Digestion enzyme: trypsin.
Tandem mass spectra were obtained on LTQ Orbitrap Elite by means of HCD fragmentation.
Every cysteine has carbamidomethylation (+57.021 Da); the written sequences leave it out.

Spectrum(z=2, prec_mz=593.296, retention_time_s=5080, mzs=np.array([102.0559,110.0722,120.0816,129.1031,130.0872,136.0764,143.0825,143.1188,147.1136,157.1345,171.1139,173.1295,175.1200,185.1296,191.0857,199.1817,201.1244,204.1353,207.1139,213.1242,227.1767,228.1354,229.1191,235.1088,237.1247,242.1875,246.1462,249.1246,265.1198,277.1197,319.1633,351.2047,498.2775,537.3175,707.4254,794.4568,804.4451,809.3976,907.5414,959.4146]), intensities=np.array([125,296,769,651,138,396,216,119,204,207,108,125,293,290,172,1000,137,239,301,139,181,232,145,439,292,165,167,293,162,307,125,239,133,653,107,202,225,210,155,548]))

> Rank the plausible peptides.
IIGSDSDFFGK, 99%

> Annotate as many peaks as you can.
immonium F	120.0816
y1-H2O	129.1031
y1-NH3	130.0872
y1	147.1136
a2	199.1817
y2	204.1353
b2	227.1767
y3	351.2047
y4	498.2775
y9	959.4146